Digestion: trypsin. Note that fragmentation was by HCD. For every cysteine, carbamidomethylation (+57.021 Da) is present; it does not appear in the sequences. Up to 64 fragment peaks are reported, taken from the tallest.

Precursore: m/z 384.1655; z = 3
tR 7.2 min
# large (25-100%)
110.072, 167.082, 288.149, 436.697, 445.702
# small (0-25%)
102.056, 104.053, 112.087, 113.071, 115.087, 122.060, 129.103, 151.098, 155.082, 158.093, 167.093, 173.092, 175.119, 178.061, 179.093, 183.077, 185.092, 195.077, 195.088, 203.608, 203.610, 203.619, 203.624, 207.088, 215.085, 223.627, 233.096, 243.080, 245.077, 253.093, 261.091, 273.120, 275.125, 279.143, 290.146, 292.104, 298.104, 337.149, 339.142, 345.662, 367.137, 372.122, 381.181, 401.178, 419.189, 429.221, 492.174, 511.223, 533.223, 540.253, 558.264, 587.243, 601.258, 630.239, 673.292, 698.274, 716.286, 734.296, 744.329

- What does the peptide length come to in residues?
  Residues: 9.

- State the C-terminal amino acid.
  That is arginine (R).

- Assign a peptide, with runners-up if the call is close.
  1) EMEADERDR | 99%

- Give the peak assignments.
  - 102.056: a1
- 104.053: Imm-M
- 112.087: Imm-R-NH3
- 158.093: y1-NH3
- 175.119: y1
- 223.627: y3 2+
- 233.096: a2
- 243.080: b2-H2O
- 245.077: int(DE)
- 261.091: b2
- 273.120: y2-NH3
- 279.143: y4-H2O 2+
- 288.149: y4 2+
- 290.146: y2
- 337.149: y5-NH3 2+
- 345.662: y5 2+
- 372.122: b3-H2O
- 381.181: y6 2+
- 401.178: int(DER)
- 429.221: y3-NH3
- 436.697: y7-H2O 2+
- 445.702: y7 2+
- 511.223: y8 2+
- 558.264: y4-NH3
- 673.292: y5-NH3
- 744.329: y6-NH3

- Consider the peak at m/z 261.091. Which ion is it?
  Ion b2 is the peak at m/z 261.091: the first 2 residues (EM), charge 1+.

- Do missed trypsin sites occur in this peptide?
  Missed after R7; count 1.

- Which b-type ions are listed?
  b2.

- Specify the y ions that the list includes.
  y1, y2, y3, y4, y5, y6, y7 and y8.